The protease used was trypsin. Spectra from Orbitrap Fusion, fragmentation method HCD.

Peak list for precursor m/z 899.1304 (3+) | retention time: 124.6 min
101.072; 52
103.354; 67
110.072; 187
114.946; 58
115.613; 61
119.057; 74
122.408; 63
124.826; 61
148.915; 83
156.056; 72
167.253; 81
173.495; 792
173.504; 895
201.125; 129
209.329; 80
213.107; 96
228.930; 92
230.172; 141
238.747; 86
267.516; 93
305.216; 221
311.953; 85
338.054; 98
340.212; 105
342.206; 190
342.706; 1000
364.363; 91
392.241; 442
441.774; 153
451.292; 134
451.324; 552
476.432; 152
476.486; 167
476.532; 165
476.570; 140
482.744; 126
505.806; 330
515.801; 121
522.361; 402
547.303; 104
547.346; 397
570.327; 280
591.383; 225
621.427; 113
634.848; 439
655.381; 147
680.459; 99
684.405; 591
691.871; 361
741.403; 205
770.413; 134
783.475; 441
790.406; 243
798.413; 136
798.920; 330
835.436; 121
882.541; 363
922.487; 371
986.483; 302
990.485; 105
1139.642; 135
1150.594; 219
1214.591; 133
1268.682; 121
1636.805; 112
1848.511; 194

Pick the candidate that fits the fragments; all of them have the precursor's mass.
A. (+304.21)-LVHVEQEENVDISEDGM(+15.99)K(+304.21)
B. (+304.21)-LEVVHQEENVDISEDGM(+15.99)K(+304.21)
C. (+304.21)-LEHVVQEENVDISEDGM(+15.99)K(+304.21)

Select C ((+304.21)-LEHVVQEENVDISEDGM(+15.99)K(+304.21)). Compare the matched b and y ions: 15 for A, 16 for B and 20 for C.

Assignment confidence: 0.99
Annotation: 101.072 imm. Q; 110.072 imm. H; 201.125 int(IS); 305.216 whole tag; 342.706 b3^2+; 392.241 b4^2+; 441.774 b5^2+; 451.324 y1; 505.806 b6^2+; 547.346 b2; 570.327 b7^2+; 591.383 y3-CH4SO; 634.848 b8^2+; 655.381 y3; 684.405 b3; 691.871 b9^2+; 741.403 b10^2+; 770.413 y4; 783.475 b4; 790.406 b11-NH3^2+; 798.920 b11^2+; 882.541 b5; 922.487 y6-CH4SO; 986.483 y6; 1139.642 b7; 1150.594 y8-CH4SO; 1214.591 y8; 1268.682 b8